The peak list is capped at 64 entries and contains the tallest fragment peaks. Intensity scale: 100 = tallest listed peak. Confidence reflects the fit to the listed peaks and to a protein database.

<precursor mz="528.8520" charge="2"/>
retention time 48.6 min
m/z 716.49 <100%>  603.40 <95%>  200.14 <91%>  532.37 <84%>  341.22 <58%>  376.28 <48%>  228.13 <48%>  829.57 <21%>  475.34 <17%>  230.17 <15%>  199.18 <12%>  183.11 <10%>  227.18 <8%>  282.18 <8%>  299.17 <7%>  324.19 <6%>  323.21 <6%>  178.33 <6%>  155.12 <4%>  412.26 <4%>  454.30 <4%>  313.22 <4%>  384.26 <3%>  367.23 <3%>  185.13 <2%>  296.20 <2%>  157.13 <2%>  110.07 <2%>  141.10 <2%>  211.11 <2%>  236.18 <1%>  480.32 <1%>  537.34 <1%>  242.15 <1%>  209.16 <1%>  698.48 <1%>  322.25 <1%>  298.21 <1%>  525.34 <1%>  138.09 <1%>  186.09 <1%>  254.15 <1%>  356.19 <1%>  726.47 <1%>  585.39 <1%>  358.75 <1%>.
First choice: NLILAGVK[TMT6plex] (confidence 0.99)
PTMs: a TMT 6/10/11-plex tag on K8 | Calculated monoisotopic mass: 1055.6906 Da | Error: -1.1 ppm | Intensity explained: 91% | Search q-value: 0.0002 | Protein match: SUMO-activating enzyme subunit 1 (SAE1, Q9UBE0) | Species: Homo sapiens | Neutral mass: 1055.689 Da | Order not fixed by the main ion series: N1-L2
Marked peaks:
m/z 716.49 <100%> [y5]  603.40 <95%> [y4]  200.14 <91%> [a2]  532.37 <84%> [y3]  341.22 <58%> [b3]  376.28 <48%> [y1]  228.13 <48%> [b2]  829.57 <21%> [y6]  475.34 <17%> [y2]  230.17 <15%> [whole tag]  199.18 <12%> [LI-CO internal]  183.11 <10%> [?]  227.18 <8%> [LI internal]  282.18 <8%> [?]  299.17 <7%> [?]  324.19 <6%> [b3-NH3]  323.21 <6%> [b3-H2O]  178.33 <6%> [?]  155.12 <4%> [?]  412.26 <4%> [?]  454.30 <4%> [b4]  313.22 <4%> [a3]  384.26 <3%> [?]  367.23 <3%> [?]  185.13 <2%> [LA internal]  296.20 <2%> [?]  157.13 <2%> [LA-CO internal]  110.07 <2%> [?]  141.10 <2%> [?]  211.11 <2%> [b2-NH3]  236.18 <1%> [?]  480.32 <1%> [?]  537.34 <1%> [?]  242.15 <1%> [LAG internal]  209.16 <1%> [?]  698.48 <1%> [?]  322.25 <1%> [?]  298.21 <1%> [ILA internal]  525.34 <1%> [b5]  138.09 <1%> [?]  186.09 <1%> [?]  254.15 <1%> [?]  356.19 <1%> [?]  726.47 <1%> [?]  585.39 <1%> [y4-H2O]  358.75 <1%> [y5++].

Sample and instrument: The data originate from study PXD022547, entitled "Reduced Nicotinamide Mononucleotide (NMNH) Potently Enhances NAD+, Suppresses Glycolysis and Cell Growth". The sample was sourced from Homo sapiens. Recorded for this sample: material: cultured cells. The peptides come from proteins digested with trypsin. Fragment spectra were generated by HCD and measured on Orbitrap Fusion Lumos.